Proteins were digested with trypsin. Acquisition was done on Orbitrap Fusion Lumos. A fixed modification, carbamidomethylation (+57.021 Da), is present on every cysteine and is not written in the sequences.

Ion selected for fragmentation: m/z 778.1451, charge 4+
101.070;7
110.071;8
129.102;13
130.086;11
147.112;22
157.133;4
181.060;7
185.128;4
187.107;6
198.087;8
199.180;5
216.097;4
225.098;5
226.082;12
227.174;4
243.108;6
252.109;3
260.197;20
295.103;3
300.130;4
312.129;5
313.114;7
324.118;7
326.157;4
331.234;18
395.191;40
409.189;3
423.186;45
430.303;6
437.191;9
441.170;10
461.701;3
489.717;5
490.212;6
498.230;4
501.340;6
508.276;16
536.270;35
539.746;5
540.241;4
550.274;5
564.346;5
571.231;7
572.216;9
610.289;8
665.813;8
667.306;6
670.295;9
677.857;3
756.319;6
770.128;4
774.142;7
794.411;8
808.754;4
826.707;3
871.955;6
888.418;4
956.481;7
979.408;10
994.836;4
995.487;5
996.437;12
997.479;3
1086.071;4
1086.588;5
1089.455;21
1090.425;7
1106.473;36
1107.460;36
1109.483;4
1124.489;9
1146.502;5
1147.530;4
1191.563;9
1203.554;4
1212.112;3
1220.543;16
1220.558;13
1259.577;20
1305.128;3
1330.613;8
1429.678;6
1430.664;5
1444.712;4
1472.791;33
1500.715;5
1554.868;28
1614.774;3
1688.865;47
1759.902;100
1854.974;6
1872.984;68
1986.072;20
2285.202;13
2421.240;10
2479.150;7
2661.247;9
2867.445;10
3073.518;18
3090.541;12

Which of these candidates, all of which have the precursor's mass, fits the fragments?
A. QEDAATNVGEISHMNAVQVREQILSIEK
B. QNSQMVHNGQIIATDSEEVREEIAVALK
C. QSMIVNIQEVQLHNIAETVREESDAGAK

It's B: QNSQMVHNGQIIATDSEEVREEIAVALK.

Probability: 0.99
Assigned peaks:
101.070  a1
110.071  immonium H
129.102  y1-H2O
130.086  y1-NH3
147.112  y1
157.133  int. IA-CO
185.128  int. IA
198.087  int. SQ-H2O
199.180  int. II-CO
216.097  int. SQ
225.098  b2-H2O
226.082  b2-NH3
227.174  int. II
243.108  b2
252.109  int. HN
260.197  y2
300.130  int. NGQ
312.129  b3-H2O
313.114  b3-NH3
331.234  y3
430.303  y4
437.191  int. HNGQ
441.170  b4-NH3
461.701  b8-NH3(2+)
489.717  b9-H2O(2+)
490.212  b9-NH3(2+)
501.340  y5
564.346  y10(2+)
571.231  b5-H2O
572.216  b5-NH3
610.289  b11-H2O(2+)
670.295  b6-H2O
794.411  y14(2+)
956.481  y26(3+)
979.408  b9-NH3
996.437  b9
1086.071  y20(2+)
1106.473  b10-H2O
1107.460  b10-NH3
1124.489  b10
1220.543  b11-NH3
1305.128  b23(2+)
1472.791  y13
1688.865  y15
1759.902  y16
1854.974  y17-H2O
1872.984  y17
1986.072  y18
2285.202  y21
2867.445  y26